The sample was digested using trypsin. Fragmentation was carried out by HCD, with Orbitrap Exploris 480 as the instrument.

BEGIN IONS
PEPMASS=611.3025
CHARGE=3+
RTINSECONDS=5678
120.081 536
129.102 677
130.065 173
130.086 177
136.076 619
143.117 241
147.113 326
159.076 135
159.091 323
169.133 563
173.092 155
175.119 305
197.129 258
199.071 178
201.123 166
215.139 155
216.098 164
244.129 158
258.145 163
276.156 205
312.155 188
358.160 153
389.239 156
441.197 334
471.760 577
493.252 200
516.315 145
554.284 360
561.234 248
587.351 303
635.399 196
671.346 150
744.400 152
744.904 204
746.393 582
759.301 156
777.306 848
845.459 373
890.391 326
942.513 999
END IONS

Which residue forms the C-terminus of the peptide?
K = lysine.

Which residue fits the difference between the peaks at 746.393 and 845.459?
Difference 99.066, in line with valine (V) (residue mass 99.068).

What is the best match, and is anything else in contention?
KDDAMSELPVDELIEK - secure, 99%

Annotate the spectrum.
y1 (147.113), y2 (276.156), y3 (389.239), y6 (746.393), y7 (845.459), y8 (942.513), y8(2+) (471.760), b2 (244.129), b5 (561.234), b7 (777.306), b8 (890.391), y1-H2O (129.102), y1-NH3 (130.086), y2-H2O (258.145), b7-H2O (759.301), internal PV-CO (169.133), internal PV (197.129), internal PVD (312.155), internal DEL (358.160), internal PVDE (441.197), internal PVDEL (554.284)

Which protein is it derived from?
Plasma membrane ATPase (Mp_3g12390, A0AAF6B024), residues 546 to 561 (not unique: other genes encoding it, 1).

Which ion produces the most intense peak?
m/z 942.513 corresponds to y8, i.e. the last 8 residues (PVDELIEK), charge 1+.